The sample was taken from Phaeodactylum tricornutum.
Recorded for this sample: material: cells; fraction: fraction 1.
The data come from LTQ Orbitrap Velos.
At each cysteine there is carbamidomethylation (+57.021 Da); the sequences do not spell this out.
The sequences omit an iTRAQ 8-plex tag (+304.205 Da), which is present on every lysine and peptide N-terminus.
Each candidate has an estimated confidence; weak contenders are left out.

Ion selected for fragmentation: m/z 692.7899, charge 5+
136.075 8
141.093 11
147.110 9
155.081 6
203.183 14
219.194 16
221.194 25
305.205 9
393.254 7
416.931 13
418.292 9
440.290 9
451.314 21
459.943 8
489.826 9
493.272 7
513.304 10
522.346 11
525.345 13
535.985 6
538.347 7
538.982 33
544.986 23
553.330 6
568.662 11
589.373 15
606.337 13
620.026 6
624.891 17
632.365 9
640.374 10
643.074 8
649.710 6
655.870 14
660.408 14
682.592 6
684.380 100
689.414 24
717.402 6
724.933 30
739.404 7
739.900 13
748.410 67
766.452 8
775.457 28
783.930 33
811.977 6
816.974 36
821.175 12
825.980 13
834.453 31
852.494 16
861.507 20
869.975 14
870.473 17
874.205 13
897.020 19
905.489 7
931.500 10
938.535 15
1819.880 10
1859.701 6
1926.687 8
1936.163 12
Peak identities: 451.314 y1 | 522.346 y2 | 513.304 y6(2+) | 606.337 y8(2+) | 655.870 y9(2+) | 684.380 y10(2+) | 748.410 y11(2+) | 783.930 y12(2+) | 834.453 y13(2+) | 869.975 y14(2+) | 905.489 y15(2+) | 418.292 b1 | 489.826 b3(2+) | 525.345 b4(2+) | 589.373 b5(2+) | 624.891 b6(2+) | 689.414 b7(2+) | 724.933 b8(2+) | 775.457 b9(2+) | 825.980 b10(2+) | 861.507 b11(2+) | 897.020 b12(2+) | 739.404 y11-H2O(2+) | 739.900 y11-NH3(2+) | 766.452 b9-H2O(2+) | 816.974 b10-H2O(2+) | 938.535 b13-H2O(2+) | 870.473 y14(2+) 13C
Proposed sequence: IQKAQAEATTAATAQGVADREAFAK
Est. probability: 0.99
Modified residues: only the fixed ones
Chemical formula: C129[13C]21H251N42[15N]3O47
Calculated monoisotopic mass: 3458.9250 Da
Matched intensity: 62%
Bond coverage: 19 of 24